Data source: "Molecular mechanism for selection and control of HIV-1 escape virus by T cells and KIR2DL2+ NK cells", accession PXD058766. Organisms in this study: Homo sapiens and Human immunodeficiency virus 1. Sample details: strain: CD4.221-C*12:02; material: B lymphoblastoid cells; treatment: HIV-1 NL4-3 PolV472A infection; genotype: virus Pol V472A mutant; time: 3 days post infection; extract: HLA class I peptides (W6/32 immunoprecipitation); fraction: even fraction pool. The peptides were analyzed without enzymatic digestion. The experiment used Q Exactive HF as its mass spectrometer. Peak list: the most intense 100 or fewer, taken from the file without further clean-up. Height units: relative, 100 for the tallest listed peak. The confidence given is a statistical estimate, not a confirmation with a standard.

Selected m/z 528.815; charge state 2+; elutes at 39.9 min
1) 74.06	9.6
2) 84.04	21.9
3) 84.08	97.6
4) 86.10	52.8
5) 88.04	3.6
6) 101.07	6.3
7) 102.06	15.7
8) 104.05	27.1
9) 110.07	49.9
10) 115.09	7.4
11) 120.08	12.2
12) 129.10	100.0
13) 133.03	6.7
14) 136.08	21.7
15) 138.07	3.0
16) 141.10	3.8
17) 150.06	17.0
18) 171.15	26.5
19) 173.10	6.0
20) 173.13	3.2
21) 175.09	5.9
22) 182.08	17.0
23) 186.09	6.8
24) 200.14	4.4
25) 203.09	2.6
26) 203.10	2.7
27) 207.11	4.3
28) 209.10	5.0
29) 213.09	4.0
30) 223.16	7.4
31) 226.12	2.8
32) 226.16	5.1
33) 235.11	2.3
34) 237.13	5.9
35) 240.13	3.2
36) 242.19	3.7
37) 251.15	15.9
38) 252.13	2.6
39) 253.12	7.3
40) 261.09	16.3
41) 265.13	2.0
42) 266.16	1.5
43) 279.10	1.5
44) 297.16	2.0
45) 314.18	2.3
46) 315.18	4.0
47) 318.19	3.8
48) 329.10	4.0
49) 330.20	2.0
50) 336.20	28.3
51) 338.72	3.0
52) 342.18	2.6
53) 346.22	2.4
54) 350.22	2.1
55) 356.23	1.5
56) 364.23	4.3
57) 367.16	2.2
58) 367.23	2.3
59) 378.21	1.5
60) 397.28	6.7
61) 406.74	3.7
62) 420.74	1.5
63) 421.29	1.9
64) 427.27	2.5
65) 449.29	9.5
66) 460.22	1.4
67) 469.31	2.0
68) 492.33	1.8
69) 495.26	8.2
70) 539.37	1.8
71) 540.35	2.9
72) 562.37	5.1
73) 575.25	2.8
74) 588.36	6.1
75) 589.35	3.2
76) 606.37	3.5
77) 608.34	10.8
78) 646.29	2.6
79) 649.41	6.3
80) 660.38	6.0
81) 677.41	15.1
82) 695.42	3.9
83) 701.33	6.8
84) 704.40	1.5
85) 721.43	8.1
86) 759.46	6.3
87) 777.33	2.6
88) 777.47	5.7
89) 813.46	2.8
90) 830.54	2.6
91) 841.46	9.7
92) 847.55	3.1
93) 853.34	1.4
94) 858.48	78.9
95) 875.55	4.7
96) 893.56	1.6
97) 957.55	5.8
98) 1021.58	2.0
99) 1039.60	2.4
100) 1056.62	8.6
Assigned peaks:
182.08  y1 +Y
253.12  y2 +A
367.16  y3 +N
495.26  y4 +K
608.34  y5 +I
721.43  y6 +L
858.48  y7 +H
957.55  y8 +V
336.20  b3 +VVH
449.29  b4 +L
562.37  b5 +I
875.55  b8 +KNA
235.11  y2-H2O
704.40  y6-NH3
841.46  y7-NH3
318.19  b3-H2O
171.15  a2
421.29  a4
847.55  a8
1056.62  prec
314.18  internal KNA
350.22  internal VHL
356.23  internal IKN
364.23  internal HLI
427.27  internal IKNA
469.31  internal LIKN
492.33  internal HLIK
84.08  Imm-K-NH3
86.10  Imm-L/I
110.07  Imm-H
136.08  Imm-Y
Peptide call: VVHLIKNAY
Probability correct: 99%
Molecular formula: C50H81N13O12; Calculated mass: 1055.6128 Da; Matched intensity: 50%; Cleavages seen: 8 of 8; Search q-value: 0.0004; Source protein: Integrin beta-2 (ITGB2, P05107); Taxon: Homo sapiens